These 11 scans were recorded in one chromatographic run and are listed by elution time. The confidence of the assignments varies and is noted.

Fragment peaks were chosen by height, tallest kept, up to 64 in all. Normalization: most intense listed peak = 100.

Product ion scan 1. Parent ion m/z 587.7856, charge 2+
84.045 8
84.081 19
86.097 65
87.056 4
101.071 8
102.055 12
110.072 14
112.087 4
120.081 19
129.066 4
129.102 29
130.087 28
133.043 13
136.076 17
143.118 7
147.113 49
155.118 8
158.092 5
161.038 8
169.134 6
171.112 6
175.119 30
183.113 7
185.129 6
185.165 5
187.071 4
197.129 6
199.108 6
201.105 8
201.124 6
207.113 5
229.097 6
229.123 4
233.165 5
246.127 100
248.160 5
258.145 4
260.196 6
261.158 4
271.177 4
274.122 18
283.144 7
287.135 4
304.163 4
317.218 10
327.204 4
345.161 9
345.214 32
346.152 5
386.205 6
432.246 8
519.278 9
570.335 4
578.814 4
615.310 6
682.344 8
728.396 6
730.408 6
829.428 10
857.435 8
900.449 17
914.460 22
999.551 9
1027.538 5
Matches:
- C[Carbamidomethyl]IAFYSSPTK with an M+1 precursor [secure, 99%]
Calculated monoisotopic mass: 1172.5536 Da
From protein: C-type lectin domain-containing protein (clec-196, Q9XVT9)
Labelled peaks:
84.081  imm. K-17
86.097  imm. L/I
120.081  imm. F
129.102  y_1-18
130.087  y_1-17
133.043  a_1
136.076  imm. Y
147.113  y_1
171.112  int PT-28
185.129  int IA
199.108  int PT
246.127  a_2
248.160  y_2
274.122  b_2
327.204  y_3-18
345.161  b_3
345.214  y_3
432.246  y_4
519.278  y_5
682.344  y_6
900.449  y_8

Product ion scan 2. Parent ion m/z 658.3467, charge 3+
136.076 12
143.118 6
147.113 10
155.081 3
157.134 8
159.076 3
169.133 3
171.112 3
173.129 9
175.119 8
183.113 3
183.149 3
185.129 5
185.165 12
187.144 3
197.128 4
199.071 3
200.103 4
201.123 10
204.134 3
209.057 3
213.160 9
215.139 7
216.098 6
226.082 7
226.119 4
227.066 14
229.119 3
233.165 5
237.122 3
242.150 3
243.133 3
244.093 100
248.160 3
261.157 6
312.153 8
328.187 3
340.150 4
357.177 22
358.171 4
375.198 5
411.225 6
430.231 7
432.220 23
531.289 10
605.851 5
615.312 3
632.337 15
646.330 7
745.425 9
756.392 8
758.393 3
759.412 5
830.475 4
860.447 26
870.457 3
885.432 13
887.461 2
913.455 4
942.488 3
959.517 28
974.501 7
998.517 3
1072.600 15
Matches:
- IRELEDELSQIGRGNDK with an M+1 precursor [probable, 90%]
Calculated monoisotopic mass: 1971.0021 Da
From protein: Rootletin-like coiled-coil domain-containing protein (lfi-1, A0A5E4LWV7)
Labelled peaks:
147.113  y_1
358.171  y_3-18
646.330  y_6
756.392  b_6
759.412  y_7
885.432  b_7
913.455  b_16^2+
974.501  y_9
998.517  b_8

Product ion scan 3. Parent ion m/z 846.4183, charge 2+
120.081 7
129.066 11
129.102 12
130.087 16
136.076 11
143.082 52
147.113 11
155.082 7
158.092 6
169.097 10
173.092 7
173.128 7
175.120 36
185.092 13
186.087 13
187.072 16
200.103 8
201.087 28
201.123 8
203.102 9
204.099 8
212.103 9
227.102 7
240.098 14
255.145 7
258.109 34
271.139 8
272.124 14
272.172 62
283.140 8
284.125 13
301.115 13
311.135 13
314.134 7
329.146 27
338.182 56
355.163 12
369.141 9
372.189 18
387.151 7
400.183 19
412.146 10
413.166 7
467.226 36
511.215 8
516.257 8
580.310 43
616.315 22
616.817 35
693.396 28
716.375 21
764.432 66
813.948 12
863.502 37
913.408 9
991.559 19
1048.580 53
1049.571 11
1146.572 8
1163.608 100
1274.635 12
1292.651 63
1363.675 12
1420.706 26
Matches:
- AAEGAEN[Deamidated]GQVAIIEYR [secure, 99%]
Calculated monoisotopic mass: 1690.8162 Da
From protein: Translationally-controlled tumor protein homolog (tct-1, Q93573)
Labelled peaks:
129.066  int GA
136.076  imm. Y
143.082  b_2
158.092  y_1-17
173.092  int AE-28
175.120  y_1
186.087  int GQ
187.072  int EG
201.087  int AE
240.098  int AEG-18
258.109  int AEG
272.124  b_3
301.115  int N[Deamidated]GQ
311.135  b_4-18
329.146  b_4
338.182  y_2
372.189  a_5
387.151  int EGAE
400.183  b_5
467.226  y_3
511.215  b_6-18
580.310  y_4
693.396  y_5
764.432  y_6
863.502  y_7
991.559  y_8
1048.580  y_9
1146.572  y_10-17
1163.608  y_10
1274.635  y_11-18
1292.651  y_11
1420.706  y_13

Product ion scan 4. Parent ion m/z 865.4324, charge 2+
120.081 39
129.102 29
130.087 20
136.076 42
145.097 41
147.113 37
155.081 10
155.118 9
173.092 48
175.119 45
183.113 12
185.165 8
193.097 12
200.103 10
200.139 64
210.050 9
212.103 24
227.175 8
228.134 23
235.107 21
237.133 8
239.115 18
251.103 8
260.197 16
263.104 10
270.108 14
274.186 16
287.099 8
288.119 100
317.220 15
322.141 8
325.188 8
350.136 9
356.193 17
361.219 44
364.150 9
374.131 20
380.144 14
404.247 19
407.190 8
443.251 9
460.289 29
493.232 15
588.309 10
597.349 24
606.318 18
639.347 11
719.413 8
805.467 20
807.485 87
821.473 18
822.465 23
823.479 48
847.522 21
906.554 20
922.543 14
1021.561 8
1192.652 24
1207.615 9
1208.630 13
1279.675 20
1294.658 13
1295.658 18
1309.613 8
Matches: none found

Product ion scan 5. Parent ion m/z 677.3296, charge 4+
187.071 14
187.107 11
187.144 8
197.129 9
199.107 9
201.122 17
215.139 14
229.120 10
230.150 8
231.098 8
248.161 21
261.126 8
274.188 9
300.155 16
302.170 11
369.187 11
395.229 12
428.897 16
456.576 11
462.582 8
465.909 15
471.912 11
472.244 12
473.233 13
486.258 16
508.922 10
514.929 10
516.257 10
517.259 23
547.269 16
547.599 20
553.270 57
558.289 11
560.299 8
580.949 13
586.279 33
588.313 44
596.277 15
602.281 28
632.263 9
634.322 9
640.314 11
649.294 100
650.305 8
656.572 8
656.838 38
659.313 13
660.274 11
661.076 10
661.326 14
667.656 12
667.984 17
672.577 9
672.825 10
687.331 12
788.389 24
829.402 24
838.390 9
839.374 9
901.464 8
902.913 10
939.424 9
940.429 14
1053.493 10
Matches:
- RLYVSGVREDHTEDM[Oxidation]LTEYFTK with an M+1 precursor [secure, 99%]
Calculated monoisotopic mass: 2704.2803 Da
From protein: Heterogeneous nuclear ribonucleoprotein A1 (hrpa-1, Q22037)
Labelled peaks:
230.150  y_2-18
248.161  y_2
395.229  y_3
471.912  b_12^3+
472.244  b_12^3+ isotope
514.929  b_13^3+
553.270  b_14^3+
558.289  y_4
588.313  b_10^2+
602.281  b_15^3+
656.838  b_11^2+
661.076  precursor-64^4+
661.326  precursor-64^4+ isotope
672.577  precursor-18^4+
672.825  precursor-17^4+
687.331  y_5
788.389  y_6
829.402  b_14^2+
901.464  y_7
902.913  b_15^2+

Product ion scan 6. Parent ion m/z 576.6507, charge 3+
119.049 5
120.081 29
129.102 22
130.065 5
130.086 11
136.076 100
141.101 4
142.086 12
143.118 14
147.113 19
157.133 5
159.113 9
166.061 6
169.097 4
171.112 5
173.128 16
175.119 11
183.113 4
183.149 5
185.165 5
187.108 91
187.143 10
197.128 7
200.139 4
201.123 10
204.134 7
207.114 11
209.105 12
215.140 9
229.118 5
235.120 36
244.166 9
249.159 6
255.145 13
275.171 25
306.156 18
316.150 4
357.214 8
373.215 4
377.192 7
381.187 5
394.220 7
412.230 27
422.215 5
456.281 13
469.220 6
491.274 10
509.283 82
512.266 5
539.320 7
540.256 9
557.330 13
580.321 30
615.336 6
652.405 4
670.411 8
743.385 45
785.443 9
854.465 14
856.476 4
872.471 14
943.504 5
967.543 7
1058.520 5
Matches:
- GLK[Carboxymethyl]VTLDSLYAPHAGK [favoured, 70%]
Labelled peaks:
129.102  y_1-18
130.086  y_1-17
136.076  imm. Y
141.101  int AP-28
143.118  a_2
147.113  y_1
169.097  int AP
171.112  b_2
173.128  int VT-28
183.113  int VT-18
187.108  y_2-17
187.143  int TL-28
197.128  int TL-18
201.123  int VT
204.134  y_2
209.105  int HA
215.140  int TL
229.118  int LD
235.120  int PH
255.145  y_5^2+
275.171  y_3
306.156  int APH
316.150  int LDS
357.214  b_3
377.192  int APHA
394.220  y_4-18
412.230  y_4
456.281  b_4
469.220  int YAPH
509.283  y_5
539.320  b_5-18
557.330  b_5
580.321  y_6
652.405  b_6-18
670.411  b_6
743.385  y_7
785.443  b_7
854.465  b_8-18
856.476  y_8
872.471  b_8
943.504  y_9
967.543  b_9-18
1058.520  y_10

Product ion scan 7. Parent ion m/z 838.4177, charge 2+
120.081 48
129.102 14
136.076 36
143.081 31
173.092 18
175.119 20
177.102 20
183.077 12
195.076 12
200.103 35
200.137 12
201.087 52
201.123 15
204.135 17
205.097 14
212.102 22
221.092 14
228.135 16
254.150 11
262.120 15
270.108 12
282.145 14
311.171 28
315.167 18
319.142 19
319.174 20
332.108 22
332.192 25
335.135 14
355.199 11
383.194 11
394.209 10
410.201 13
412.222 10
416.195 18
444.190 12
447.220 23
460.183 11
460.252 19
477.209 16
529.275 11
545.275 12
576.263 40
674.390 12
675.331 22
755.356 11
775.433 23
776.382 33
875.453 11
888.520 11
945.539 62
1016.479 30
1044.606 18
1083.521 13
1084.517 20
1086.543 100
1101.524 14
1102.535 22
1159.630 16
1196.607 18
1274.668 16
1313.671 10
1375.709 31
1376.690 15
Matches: no reliable match

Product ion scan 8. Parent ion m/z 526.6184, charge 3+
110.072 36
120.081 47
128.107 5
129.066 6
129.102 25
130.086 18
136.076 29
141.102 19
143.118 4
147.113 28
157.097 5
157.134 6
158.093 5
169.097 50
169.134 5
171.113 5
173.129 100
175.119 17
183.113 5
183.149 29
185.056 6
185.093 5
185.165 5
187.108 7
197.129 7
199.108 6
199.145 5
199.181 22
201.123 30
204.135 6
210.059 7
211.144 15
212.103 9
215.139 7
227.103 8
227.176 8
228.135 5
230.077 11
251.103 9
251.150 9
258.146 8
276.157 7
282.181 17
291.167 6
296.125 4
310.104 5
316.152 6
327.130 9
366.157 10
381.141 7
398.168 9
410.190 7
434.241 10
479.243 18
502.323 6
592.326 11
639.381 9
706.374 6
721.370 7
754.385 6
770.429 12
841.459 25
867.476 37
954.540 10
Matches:
- SLDNPAIPMHLIEK [secure, 99%]
Calculated monoisotopic mass: 1576.8283 Da
From protein: COP9 signalosome complex subunit 1 (csn-1, Q9GS00)
Labelled peaks:
110.072  imm. H
129.102  y_1-18
130.086  y_1-17
147.113  y_1
173.129  a_2
183.113  b_2-18
201.123  b_2
258.146  y_2-18
276.157  y_2
282.181  int PAI
316.152  b_3
327.130  int DNP
366.157  int PMH
398.168  int DNPA
434.241  y_7^2+
479.243  int IPMH
502.323  y_4
592.326  int PMHLI
639.381  y_5
721.370  int PMHLIE
770.429  y_6
867.476  y_7

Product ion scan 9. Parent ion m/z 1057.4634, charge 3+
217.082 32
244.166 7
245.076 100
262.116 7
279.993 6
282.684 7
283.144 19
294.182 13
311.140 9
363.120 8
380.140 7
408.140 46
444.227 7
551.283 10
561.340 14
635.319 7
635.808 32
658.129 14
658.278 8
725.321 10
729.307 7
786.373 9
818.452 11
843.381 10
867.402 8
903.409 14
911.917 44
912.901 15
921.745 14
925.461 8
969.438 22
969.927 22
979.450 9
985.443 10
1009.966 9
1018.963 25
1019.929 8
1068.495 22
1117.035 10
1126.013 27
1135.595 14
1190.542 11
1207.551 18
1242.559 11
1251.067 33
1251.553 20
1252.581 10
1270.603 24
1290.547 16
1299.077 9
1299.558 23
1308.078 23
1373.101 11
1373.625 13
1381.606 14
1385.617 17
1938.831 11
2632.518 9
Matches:
- DEYFNSYDVVDHNSVDERFGTEEQFK with an M+1 precursor [secure, 99%]
Calculated monoisotopic mass: 3168.3585 Da
From protein: alpha-glucosidase (atgp-1, Q9XVU3)
Labelled peaks:
217.082  a_2
245.076  b_2
262.116  int FN
283.144  int YF-28
294.182  y_2
311.140  int YF
380.140  a_3
408.140  b_3
551.283  y_4
635.808  y_10^2+
786.373  y_13^2+
843.381  y_14^2+
903.409  y_15-17^2+
911.917  y_15^2+
969.438  y_16^2+
985.443  y_8
1009.966  y_17-18^2+
1018.963  y_17^2+
1068.495  y_18^2+
1126.013  y_19^2+
1207.551  y_20^2+
1242.559  y_21-17^2+
1251.067  y_21^2+
1252.581  y_10-18
1270.603  y_10
1299.077  y_22-18^2+
1299.558  y_22-17^2+
1308.078  y_22^2+
1373.101  y_23-17^2+
1381.606  y_23^2+
1385.617  y_11

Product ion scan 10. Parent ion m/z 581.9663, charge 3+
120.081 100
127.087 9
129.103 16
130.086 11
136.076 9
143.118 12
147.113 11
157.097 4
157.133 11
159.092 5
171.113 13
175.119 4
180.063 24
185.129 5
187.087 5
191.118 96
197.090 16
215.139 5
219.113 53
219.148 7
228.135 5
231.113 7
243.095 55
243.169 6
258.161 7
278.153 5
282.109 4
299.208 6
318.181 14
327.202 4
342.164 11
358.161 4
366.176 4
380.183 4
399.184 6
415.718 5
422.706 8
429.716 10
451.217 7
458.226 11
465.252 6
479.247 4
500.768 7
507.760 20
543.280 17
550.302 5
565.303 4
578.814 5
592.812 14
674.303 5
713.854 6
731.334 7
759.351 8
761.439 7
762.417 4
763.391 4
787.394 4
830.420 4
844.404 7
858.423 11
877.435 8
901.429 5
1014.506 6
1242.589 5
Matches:
- SSPSAQAVLGAMYM[Oxidation]KGK with an M+2 precursor [outside chance, 35%]
- SSPSAQAVLGAM[Oxidation]YMKGK with an M+2 precursor [outside chance, 20%]
Labelled peaks (top candidate):
129.103  y_1-18
130.086  y_1-17
136.076  imm. Y
147.113  y_1
422.706  y_7^2+
451.217  y_8^2+
507.760  y_9^2+
592.812  y_11^2+
844.404  y_7
901.429  y_8
1014.506  y_9

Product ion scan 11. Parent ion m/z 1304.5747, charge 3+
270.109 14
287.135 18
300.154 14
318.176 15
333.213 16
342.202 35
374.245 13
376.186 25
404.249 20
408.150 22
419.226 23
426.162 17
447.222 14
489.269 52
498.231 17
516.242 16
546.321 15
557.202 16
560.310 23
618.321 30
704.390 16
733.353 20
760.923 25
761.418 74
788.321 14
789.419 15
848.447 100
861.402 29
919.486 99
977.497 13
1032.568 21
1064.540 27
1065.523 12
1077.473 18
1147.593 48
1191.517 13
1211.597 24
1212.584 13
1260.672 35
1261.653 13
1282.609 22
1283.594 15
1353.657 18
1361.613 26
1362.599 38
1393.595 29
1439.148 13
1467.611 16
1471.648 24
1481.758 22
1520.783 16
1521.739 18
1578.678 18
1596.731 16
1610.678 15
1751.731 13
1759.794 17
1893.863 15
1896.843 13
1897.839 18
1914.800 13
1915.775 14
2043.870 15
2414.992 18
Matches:
- QSASSMVDYGVGYDYGSVM[Oxidation]HYDQAAFSSTGGNTIATR with an M+2 precursor [uncertain, 40%]
- QSASSMVDYGVGYDYGSVM[Oxidation]HYDQ[Deamidated]AAFSSTGGNTIATR with an M+1 precursor [outside chance, 35%]
- QSASSM[Oxidation]VDYGVGYDYGSVMHYDQAAFSSTGGNTIATR with an M+2 precursor [outside chance, 10%]
From protein: Zinc metalloproteinase nas-34 (hch-1, Q21059)
Labelled peaks (top candidate):
270.109  b_3-17
287.135  b_3
788.321  b_8-18
789.419  y_8
977.497  y_10
1064.540  y_11
1211.597  y_12
1353.657  y_14
1481.758  y_15
1596.731  y_16
1759.794  y_17

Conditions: The study covers Caenorhabditis elegans and Homo sapiens. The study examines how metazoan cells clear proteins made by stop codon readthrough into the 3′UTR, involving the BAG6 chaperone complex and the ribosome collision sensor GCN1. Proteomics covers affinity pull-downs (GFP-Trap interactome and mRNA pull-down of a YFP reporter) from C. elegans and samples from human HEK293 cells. Peptides were generated by digestion with trypsin. Instrument: Q Exactive HF, HCD.